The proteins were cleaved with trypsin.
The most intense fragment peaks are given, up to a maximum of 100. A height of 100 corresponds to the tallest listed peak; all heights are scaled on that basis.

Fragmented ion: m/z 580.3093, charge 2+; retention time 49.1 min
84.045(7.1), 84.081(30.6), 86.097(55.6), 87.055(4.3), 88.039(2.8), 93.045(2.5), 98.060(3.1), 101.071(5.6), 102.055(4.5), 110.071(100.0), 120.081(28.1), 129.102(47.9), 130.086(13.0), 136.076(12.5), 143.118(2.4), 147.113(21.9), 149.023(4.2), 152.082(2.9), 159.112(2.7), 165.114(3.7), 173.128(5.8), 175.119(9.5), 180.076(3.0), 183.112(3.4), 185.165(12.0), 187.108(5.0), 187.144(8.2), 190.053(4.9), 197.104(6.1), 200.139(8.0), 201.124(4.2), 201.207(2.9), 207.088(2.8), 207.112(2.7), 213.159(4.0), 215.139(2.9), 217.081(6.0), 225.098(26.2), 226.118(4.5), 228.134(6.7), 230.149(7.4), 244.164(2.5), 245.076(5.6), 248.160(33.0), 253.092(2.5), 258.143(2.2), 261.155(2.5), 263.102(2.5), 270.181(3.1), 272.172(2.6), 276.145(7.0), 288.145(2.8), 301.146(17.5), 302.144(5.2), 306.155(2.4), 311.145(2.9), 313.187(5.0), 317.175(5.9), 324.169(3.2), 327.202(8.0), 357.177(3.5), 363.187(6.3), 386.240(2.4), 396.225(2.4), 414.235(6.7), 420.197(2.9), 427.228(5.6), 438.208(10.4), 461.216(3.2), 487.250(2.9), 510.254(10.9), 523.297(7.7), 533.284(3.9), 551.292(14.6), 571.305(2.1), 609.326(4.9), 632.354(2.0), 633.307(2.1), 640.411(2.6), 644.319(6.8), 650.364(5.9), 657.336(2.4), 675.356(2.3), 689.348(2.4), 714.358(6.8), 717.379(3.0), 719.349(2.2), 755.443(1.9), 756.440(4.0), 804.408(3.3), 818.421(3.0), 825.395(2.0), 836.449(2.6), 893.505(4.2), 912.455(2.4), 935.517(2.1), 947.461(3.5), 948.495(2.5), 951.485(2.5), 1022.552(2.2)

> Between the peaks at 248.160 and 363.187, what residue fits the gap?
Observed difference: 115.027. Matching residue: aspartate (D). Residue mass: 115.027.

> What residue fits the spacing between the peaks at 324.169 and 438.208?
A residue mass of 114.043, that of asparagine (N), matches the observed gap of 114.039.

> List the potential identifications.
- HSVNIVFDTK, 99%

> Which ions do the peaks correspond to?
imm(K-NH3) at 84.081, imm(L/I) at 86.097, imm(N) at 87.055, imm(D) at 88.039, imm(H) at 110.071, imm(F) at 120.081, y1-H2O at 129.102, y1-NH3 at 130.086, y1 at 147.113, internal-SV-CO at 159.112, internal-IV-CO at 185.165, internal-SV at 187.108, a2 at 197.104, internal-NI-CO at 200.139, b2-H2O at 207.088, internal-IV at 213.159, internal-DT at 217.081, b2 at 225.098, internal-NI at 228.134, y2-H2O at 230.149, y2 at 248.160, internal-FD at 263.102, b3-H2O at 306.155, b3 at 324.169, internal-VNI at 327.202, y3 at 363.187, internal-SVNI at 414.235, b4-H2O at 420.197, b4 at 438.208, y4 at 510.254, a5 at 523.297, b5-H2O at 533.284, b5 at 551.292, p-H2O++ at 571.305, y5 at 609.326, b6-H2O at 632.354, b6 at 650.364, y7 at 836.449, b8 at 912.455, y8 at 935.517, y9 at 1022.552

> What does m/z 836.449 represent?
m/z 836.449, ion y7, the last 7 residues (NIVFDTK), charge 1+.

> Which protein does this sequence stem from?
Large ribosomal subunit protein eL27 (G4VF81), residues 92 to 101.